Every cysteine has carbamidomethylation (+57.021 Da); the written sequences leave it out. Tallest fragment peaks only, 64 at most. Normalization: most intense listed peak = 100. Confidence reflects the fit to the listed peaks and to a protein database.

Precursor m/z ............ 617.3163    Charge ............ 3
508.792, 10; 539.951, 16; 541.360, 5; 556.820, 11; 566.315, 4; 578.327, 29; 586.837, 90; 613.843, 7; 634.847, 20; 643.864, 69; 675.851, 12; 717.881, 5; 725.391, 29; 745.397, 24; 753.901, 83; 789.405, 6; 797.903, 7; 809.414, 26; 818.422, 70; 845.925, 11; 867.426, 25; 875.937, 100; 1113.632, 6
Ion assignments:
m/z 875.937: y15++
m/z 586.837: y10++
m/z 753.901: y13++
m/z 818.422: y14++
m/z 643.864: y11++
m/z 578.327: y10-NH3++
m/z 725.391: y12++
m/z 809.414: y14-H2O++
m/z 867.426: y15-NH3++
m/z 634.847: y11-H2O++
m/z 541.360: y4
Potential peptides:
* VDEGYNPSYGARPLRR	fairly confident
Elemental formula: C80H124N26O25
Mass error: +2.1 ppm
Intensity explained: 82%
Cleavages seen: 7 of 15
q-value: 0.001
Observed mass: 1848.927 Da

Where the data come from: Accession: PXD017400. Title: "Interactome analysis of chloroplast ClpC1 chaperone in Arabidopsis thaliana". The specimen is from Arabidopsis thaliana. Recorded for this sample: material: rosette leaf, StrepTactin affinity eluate. Enzyme used for proteolysis: trypsin. The instrument used was Q Exactive.